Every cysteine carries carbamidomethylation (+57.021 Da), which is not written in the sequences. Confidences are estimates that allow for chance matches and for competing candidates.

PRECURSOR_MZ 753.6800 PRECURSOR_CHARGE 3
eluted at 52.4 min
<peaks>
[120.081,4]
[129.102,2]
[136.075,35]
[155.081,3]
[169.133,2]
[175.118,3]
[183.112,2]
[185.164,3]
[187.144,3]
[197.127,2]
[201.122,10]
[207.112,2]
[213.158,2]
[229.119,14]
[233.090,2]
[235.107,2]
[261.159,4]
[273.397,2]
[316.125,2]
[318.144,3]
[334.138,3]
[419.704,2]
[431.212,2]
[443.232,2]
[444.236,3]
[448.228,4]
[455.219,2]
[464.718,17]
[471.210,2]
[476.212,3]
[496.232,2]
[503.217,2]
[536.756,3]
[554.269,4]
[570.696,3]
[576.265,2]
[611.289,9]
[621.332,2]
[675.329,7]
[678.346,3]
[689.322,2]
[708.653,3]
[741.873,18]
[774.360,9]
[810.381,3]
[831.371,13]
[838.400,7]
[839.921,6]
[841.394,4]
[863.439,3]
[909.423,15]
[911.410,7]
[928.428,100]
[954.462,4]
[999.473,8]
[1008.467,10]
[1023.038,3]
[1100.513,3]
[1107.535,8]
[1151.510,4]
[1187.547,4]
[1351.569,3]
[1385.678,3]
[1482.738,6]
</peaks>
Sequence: VEADFLYAYSTAPGYYSWR, firm
Modifications: none; Formula: C108H143N23O31; Theoretical neutral mass: 2258.0320 Da; Error: -6.1 ppm; Bonds covered: 13 of 18; Protein match: Caspase-3 (CASP3, P42574); Residues: 189-207; Measured neutral mass: 2258.018 Da; Order taken from the database: V1-E2, A3-L6, S17-W18
Peaks accounted for: 120.081 (imm(F)); 136.075 (imm(Y)); 155.081 (int PG); 175.118 (y1); 201.122 (a2); 207.112 (int YA-CO); 229.119 (b2); 235.107 (int YA); 261.159 (int FL); 318.144 (int PGY); 334.138 (int ADF); 431.212 (y3-NH3); 448.228 (y3); 464.718 (y7^2); 611.289 (y4); 675.329 (b6); 774.360 (y5); 831.371 (y6); 838.400 (b7); 909.423 (b8); 911.410 (y7-NH3); 928.428 (y7); 999.473 (y8); 1100.513 (y9); 1187.547 (y10)

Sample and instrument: Sample source (organism): Homo sapiens. Fragmented by HCD.